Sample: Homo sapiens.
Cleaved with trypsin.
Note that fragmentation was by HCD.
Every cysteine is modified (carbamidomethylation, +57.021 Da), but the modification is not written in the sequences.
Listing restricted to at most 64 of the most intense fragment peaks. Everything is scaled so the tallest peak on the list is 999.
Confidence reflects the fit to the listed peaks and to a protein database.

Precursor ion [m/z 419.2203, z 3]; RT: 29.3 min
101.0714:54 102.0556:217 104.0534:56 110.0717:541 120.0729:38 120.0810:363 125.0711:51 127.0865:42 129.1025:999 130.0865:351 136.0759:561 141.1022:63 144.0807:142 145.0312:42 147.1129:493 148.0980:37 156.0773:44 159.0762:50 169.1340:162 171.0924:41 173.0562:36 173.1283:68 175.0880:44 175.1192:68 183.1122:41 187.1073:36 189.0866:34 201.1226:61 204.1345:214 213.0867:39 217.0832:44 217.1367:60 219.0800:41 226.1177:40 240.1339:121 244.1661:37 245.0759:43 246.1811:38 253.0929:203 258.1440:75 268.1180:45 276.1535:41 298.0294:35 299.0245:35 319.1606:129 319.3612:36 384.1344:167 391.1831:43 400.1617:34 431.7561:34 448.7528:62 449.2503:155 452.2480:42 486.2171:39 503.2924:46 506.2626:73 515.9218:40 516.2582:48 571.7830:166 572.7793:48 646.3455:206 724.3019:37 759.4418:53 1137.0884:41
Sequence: IMDHIAQKN[+0.9840]GK
Reliability: 0.99
Could also be: none found
Calculated mass: 1254.6391 Da
Cleavages seen: 8 of 10
Observed mass: 1254.639 Da
Order taken from the database: A6-K8
Annotated peaks: imm Q at 101.0714, imm M at 104.0534, imm H at 110.0717, y1-18 at 129.1025, y1-17 at 130.0865, y1 at 147.1129, y2-17 at 187.1073, y2 at 204.1345, a2 at 217.1367, y3 at 319.1606, int. MDH at 384.1344, y8^2 at 448.7528, y9^2 at 506.2626, y10^2 at 571.7830, y6 at 646.3455, y7 at 759.4418